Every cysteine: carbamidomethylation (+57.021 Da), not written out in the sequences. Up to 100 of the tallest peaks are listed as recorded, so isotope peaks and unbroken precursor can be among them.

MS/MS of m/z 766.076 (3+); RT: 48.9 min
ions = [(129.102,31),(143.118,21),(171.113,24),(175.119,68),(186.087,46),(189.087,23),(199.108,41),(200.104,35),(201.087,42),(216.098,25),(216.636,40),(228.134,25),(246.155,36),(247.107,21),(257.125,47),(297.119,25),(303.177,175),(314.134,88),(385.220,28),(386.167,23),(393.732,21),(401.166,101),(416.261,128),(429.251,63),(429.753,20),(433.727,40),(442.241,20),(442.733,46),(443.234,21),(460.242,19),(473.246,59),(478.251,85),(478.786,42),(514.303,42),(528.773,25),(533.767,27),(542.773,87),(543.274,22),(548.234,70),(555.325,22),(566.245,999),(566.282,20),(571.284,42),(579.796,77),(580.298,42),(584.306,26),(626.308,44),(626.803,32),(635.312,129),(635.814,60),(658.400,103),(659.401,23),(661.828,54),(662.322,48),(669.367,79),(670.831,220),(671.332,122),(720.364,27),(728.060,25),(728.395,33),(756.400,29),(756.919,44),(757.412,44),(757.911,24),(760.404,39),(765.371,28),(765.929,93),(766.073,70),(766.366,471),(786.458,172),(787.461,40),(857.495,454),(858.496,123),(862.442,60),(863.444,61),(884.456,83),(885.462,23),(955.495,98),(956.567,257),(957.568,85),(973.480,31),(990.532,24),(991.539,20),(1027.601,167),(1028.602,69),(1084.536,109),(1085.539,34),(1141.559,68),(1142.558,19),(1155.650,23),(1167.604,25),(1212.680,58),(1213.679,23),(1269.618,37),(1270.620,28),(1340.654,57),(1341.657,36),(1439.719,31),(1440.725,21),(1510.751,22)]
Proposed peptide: TSQRPVSQAEGQAVAQK[+114.0429]IGAR, very high
Modifications: a diglycine remnant of ubiquitin on K17; Monoisotopic mass: 2295.2044 Da; Matched intensity: 63%; Bonds covered: 18 of 20; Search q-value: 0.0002; Protein: Small gtpase-binding protein (A0A0F7SLW0); Taxon: Phaffia rhodozyma; Precursor neutral mass: 2295.206 Da
Identified fragments: {"143.118": "internal AV-28", "171.113": "internal AV", "175.119": "y1", "186.087": "internal GQ", "189.087": "b2", "200.104": "internal QA", "201.087": "internal AE", "216.098": "internal SQ", "246.155": "y2", "257.125": "internal GQA", "303.177": "y3", "385.220": "y6-17^2", "386.167": "internal QAEG", "393.732": "y6^2", "416.261": "y4", "429.251": "y7^2", "429.753": "y7^2+i", "433.727": "b8-18^2", "442.241": "internal AQK[+114.0429]", "442.733": "b8^2", "443.234": "b8^2+i", "473.246": "b4", "478.251": "b9^2", "478.786": "y8^2", "514.303": "y9^2", "533.767": "b10-18^2", "542.773": "b10^2", "543.274": "b10^2+i", "555.325": "internal AQK[+114.0429]I", "571.284": "b11^2", "626.308": "b12-18^2", "635.312": "b12^2", "635.814": "b12^2+i", "658.400": "y5", "659.401": "y5+i", "661.828": "b13-18^2", "669.367": "b6", "670.831": "b13^2", "671.332": "b13^2+i", "720.364": "b14^2", "756.400": "b7", "760.404": "precursor-17^3", "766.073": "precursor^3", "786.458": "y6", "787.461": "y6+i", "857.495": "y7", "858.496": "y7+i", "884.456": "b8", "885.462": "b8+i", "955.495": "b9", "956.567": "y8", "957.568": "y8+i", "990.532": "y18^2", "1027.601": "y9", "1028.602": "y9+i", "1084.536": "b10", "1085.539": "b10+i", "1141.559": "b11", "1142.558": "b11+i", "1155.650": "y10", "1212.680": "y11", "1213.679": "y11+i", "1269.618": "b12", "1270.620": "b12+i", "1340.654": "b13", "1341.657": "b13+i", "1439.719": "b14", "1440.725": "b14+i", "1510.751": "b15"}

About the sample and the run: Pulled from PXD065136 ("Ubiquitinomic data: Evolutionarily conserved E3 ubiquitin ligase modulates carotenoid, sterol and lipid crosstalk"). Origin (species): Phaffia rhodozyma. Sample conditions: strain: CBS 6938; genotype: wild type; material: cells; time: 12 h culture; extract: K-ε-GG ubiquitin remnant peptide enrichment. Enzyme used for proteolysis: trypsin. Acquisition details: instrument Q Exactive HF-X, fragmentation HCD.